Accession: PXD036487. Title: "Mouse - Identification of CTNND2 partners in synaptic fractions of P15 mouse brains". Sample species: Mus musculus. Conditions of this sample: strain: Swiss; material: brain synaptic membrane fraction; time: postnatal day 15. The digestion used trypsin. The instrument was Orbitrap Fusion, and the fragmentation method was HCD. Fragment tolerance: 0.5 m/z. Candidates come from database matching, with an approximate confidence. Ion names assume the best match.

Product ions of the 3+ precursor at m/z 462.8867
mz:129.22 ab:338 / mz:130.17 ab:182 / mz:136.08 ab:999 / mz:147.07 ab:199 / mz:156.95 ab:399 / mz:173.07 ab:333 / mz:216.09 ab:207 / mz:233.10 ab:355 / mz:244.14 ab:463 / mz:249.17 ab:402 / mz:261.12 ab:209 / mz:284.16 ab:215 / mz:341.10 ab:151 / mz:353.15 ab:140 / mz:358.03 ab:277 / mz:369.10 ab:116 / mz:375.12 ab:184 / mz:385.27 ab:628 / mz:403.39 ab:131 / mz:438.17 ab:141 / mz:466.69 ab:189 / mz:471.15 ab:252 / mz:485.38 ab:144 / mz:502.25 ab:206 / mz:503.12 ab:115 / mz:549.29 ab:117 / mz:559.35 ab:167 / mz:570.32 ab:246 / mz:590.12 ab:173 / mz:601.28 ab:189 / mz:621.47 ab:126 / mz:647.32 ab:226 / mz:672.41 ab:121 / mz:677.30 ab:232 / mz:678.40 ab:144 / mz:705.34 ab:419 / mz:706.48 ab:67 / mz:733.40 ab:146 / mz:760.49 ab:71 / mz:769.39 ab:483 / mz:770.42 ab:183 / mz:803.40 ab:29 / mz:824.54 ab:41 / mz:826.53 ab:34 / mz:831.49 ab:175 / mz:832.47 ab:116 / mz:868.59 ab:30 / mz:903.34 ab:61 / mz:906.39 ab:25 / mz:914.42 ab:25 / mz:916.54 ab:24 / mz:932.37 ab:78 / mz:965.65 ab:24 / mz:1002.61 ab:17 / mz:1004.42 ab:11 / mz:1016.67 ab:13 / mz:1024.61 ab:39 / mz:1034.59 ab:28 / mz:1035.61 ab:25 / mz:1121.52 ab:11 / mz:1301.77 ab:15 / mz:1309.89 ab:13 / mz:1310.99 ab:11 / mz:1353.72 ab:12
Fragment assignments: 129.22 y1-18, 136.08 immonium Y, 147.07 y1, 216.09 a2 or y3^2, 244.14 b2, 284.16 y2, 341.10 b3-17, 358.03 b3 or b6^2, 385.27 y7^2, 438.17 b4-17, 466.69 y8^2, 502.25 y4, 601.28 y5, 672.41 y6, 769.39 y7, 770.42 y7 iso1, 932.37 y8
Candidate sequences: {"NENPYPAVAM(+15.99)HK": "confident"}
PTMs: oxidation on M10; Elemental formula: C60H91N17O19S; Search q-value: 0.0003; From protein: Myotubularin-related protein 5 (Sbf1, Q6ZPE2); Position in protein: 477-488; Taxon: Mus musculus; Observed mass: 1385.638 Da; Residues whose order the peaks leave open: N1-E2, N3-P4, A9-M10